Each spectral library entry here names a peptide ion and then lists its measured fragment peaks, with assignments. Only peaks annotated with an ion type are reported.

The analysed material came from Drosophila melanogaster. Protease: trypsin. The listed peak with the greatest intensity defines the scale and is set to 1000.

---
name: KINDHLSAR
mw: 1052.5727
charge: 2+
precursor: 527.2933
mz_values: [110.073, 175.121, 214.194, 242.190, 333.191, 367.138, 397.703, 398.197, 406.710, 446.280, 463.253, 471.263, 518.294, 518.789, 583.339, 698.367, 721.406, 795.389, 812.410, 925.495]
intensity_values: [207, 207, 75, 68, 209, 60, 60, 91, 208, 223, 257, 153, 194, 362, 688, 183, 55, 100, 1000, 520]
assignment: ["Imm-H", "y1", "a2", "b2", "y3", "int NDH", "y7-H2O^2", "y7-NH3^2", "y7^2", "y4", "y8^2", "b4", "parent-H2O^2", "parent-NH3^2", "y5", "y6", "b6", "y7-NH3", "y7", "y8"]
Estimated confidence: firm

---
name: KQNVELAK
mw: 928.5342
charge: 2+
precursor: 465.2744
mz_values: [129.104, 130.088, 147.115, 186.126, 200.142, 201.126, 214.122, 218.153, 229.121, 239.153, 240.138, 243.112, 243.136, 257.164, 300.166, 325.155, 331.239, 342.183, 343.166, 353.197, 354.182, 371.209, 392.225, 442.276, 453.251, 456.254, 456.767, 460.283, 470.278, 471.226, 559.352, 571.328, 581.311, 582.296, 599.321, 656.370, 673.396, 684.407, 694.395, 695.384, 712.406, 755.448, 765.435, 766.417, 783.445, 784.432, 801.455]
intensity_values: [1000, 343, 485, 33, 94, 34, 107, 329, 34, 97, 122, 53, 20, 60, 24, 116, 203, 61, 183, 21, 55, 28, 23, 85, 57, 98, 245, 165, 92, 84, 88, 32, 39, 156, 210, 55, 390, 49, 17, 75, 166, 26, 29, 49, 184, 281, 398]
assignment: ["y1-H2O", "y1-NH3", "y1", "int NV-CO", "y2-H2O", "y2-NH3", "int NV", "y2", "int VE", "b2-H2O", "b2-NH3", "int QN", "int EL", "b2", "b5^2", "int NVE-H2O", "y3", "int QNV", "int NVE", "b3-H2O", "b3-NH3", "b3", "b7^2", "y4-H2O", "b4-NH3", "int NVEL", "parent-NH3^2", "y4", "b4", "int QNVE", "y5", "a5", "b5-H2O", "b5-NH3", "b5", "y6-NH3", "y6", "a6", "b6-H2O", "b6-NH3", "b6", "a7", "b7-H2O", "b7-NH3", "b7", "y7-NH3", "y7"]
Estimated confidence: firm

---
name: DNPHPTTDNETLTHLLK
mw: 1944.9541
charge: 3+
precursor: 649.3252
mz_values: [110.071, 129.102, 130.087, 147.113, 187.145, 202.083, 230.079, 260.198, 352.201, 464.192, 611.389, 724.476, 733.392, 741.897, 825.521, 878.368, 992.414]
intensity_values: [392, 1000, 244, 530, 322, 105, 207, 212, 201, 146, 215, 338, 111, 142, 264, 178, 214]
assignment: ["Imm-H", "y1-H2O", "y1-NH3", "y1", "y3^2", "a2", "b2", "y2", "int LTH", "b4", "y5", "y6", "y13-NH3^2", "y13^2", "y7", "b8", "b9"]
Estimated confidence: firm